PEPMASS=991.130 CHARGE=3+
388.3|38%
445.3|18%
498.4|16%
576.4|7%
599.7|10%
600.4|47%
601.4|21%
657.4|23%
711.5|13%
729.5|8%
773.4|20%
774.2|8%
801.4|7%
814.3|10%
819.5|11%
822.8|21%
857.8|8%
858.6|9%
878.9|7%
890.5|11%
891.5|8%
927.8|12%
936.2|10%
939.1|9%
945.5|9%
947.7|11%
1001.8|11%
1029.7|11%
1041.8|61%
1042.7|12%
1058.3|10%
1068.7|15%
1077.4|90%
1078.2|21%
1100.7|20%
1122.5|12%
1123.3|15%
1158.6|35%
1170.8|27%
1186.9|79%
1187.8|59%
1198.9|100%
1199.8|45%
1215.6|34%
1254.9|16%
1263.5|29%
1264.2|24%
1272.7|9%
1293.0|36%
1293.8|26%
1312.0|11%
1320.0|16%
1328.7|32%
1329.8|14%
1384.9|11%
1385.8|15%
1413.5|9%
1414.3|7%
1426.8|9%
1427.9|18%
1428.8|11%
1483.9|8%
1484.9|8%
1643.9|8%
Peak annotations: 1198.9: y21^2, 1077.4: y19^2, 1186.9: b20^2, 1041.8: y18^2, 600.4: y6, 388.3: y4, 1293.0: b22^2, 1215.6: y11, 1328.7: y12, 1263.5: y22^2, 822.8: b14^2, 601.4: y6 M+1, 1100.7: y10, 1427.9: y13, 1320.0: y23^2, 1329.8: y12 M+1, 711.5: y7-NH3, 927.8: b16-H2O^2, 1122.5: b19^2, 819.5: b7, 1384.9: b24^2, 1428.8: y13 M+1, 890.5: b8, 1058.3: b18^2, 1413.5: b25^2, 1643.9: b14, 891.5: b8 M+1, 878.9: b15^2, 801.4: b7-H2O, 576.4: b5
Sequence: FGELEGWAPSH(+57.02)YLVLDENEQPDPSGK
Est. probability: 70%

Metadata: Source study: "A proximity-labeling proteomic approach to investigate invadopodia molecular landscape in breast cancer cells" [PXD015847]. This sample is of Homo sapiens origin. BioID proximity biotinylation was used to map the in-cell neighbours of the invadopodia protein Tks5 in MDA-MB-231 breast cancer cells seeded on gelatin. Biotinylated proteins captured from cells expressing full-length Tks5-BirA*, PX-domain-deleted Tks5-BirA* (short form, not localized to invadopodia) or BirA* alone were compared by label-free quantification, with biological duplicates each injected three times. Experimental condition: strain: MDA-MB-231; material: cells; extract: avidin pulldown of biotinylated proteins. Protein cleavage by trypsin. The experiment used LTQ Orbitrap Velos as its mass spectrometer. Fragments were measured at unit resolution, so match them within 0.5 m/z.